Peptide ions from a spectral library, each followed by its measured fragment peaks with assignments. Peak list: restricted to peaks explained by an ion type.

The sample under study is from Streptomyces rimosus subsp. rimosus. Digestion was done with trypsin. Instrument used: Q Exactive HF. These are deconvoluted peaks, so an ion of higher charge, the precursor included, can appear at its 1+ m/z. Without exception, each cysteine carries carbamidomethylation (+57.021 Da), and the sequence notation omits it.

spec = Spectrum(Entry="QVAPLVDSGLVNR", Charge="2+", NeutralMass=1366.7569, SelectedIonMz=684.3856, mz=[101.0716,112.0874,175.1195,200.1399,210.1243,211.1099,228.1350,281.1617,282.1448,299.1722,310.2133,379.1983,388.2327,425.2418,558.3381,645.3700,760.3963,859.4658,972.5472,1052.5753,1069.6038,1140.6409], rel=[45,23,185,281,125,47,201,164,55,159,39,60,25,53,47,302,379,311,138,30,1000,389], ann=["a1","immonium R-NH3","y1","a2","b2-H2O","b2-NH3","b2","b3-H2O","b3-NH3","b3","internal-PLV","b4-NH3","y3","internal-PLVD","y5","y6","y7","y8","y9","y10-NH3","y10","y11"])
Estimated confidence: 99%

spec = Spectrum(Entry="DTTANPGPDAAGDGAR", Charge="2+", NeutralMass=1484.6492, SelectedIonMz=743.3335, mz=[175.1196,189.0884,199.0712,217.0822,269.1264,270.1080,287.1349,300.1201,303.1778,315.1322,318.1311,367.1615,371.1579,389.1711,415.1919,475.2273,503.2107,546.2629,599.2833,617.2940,829.3804,868.3992,886.4026,966.4252,983.4571,1097.4973,1168.5276], rel=[57,15,36,29,15,24,32,158,111,20,32,16,109,17,50,26,20,21,53,328,139,11,142,20,1000,83,12], ann=["y1","a2","b2-H2O","b2","internal-NPG","internal-GPD","internal-TAN","b3-H2O","y3","internal-DAAG","b3","internal-PGPD","b4-H2O","b4","y9(2+)","y5","b5","y6","y7-H2O","y7","y9","y10-H2O","y10","y11-NH3","y11","y12","y13"])
Estimated confidence: 99%

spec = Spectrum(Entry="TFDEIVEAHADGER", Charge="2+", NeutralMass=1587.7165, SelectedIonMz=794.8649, mz=[110.0722,120.0813,159.0767,175.1196,187.0720,201.1242,217.0824,221.1291,229.1187,245.0769,249.1241,358.1623,361.1887,364.1519,392.1471,465.2021,493.1952,547.2487,578.2830,606.2797,670.8071,684.3098,755.3459,884.3894,983.4548,1096.5431,1225.5873,1340.6123], rel=[187,183,75,458,332,261,53,640,81,337,251,164,1000,403,93,105,434,183,81,97,66,406,501,788,981,479,155,277], ann=["immonium H","immonium F","internal-AD-CO","y1","internal-AD","internal-VE-CO","internal-DE-CO","a2","internal-VE","internal-DE","b2","internal-DEI","y3","b3","internal-FDE","a4","b4","y5","a5","b5","y12(2+)","y6","y7","y8","y9","y10","y11","y12"])
Estimated confidence: 99%

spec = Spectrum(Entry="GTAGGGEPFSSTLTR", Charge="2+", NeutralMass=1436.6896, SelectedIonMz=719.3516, mz=[101.0717,102.0558,115.0509,120.0810,129.0665,131.0819,141.0663,158.0926,159.0767,172.0718,175.1196,186.0877,187.0723,212.1037,215.1394,217.1345,226.0827,230.1143,243.1100,244.0937,245.1291,269.1251,276.1667,287.1354,301.1149,344.1572,372.2267,383.1674,490.3008,502.2294,512.2128,530.2217,577.3345,664.3630,811.4342,890.4760,891.4673,908.4860,1037.5295,1094.5535,1151.5717,1208.5975,1279.6396], rel=[130,26,12,14,61,22,66,16,42,17,64,34,59,73,12,16,33,16,25,155,14,21,22,21,77,26,36,36,18,19,91,17,43,84,57,20,24,1000,60,92,106,131,22], ann=["internal-AG-CO","immonium E","internal-GG","immonium F","internal-AG","a2","b2-H2O","y1-NH3","b2","internal-GGG","y1","internal-AGG","internal-GE","b3-H2O","internal-TL","internal-PF-CO","internal-GGE-H2O","b3","internal-AGGG","internal-GGE","internal-PF","b4-H2O","y2","b4","internal-GGGE","b5","y3-NH3","b6-H2O","y4","a7","b7-H2O","b7","y5","y6","y7","y8-H2O","y8-NH3","y8","y9","y10","y11","y12","y13"])
Estimated confidence: 99%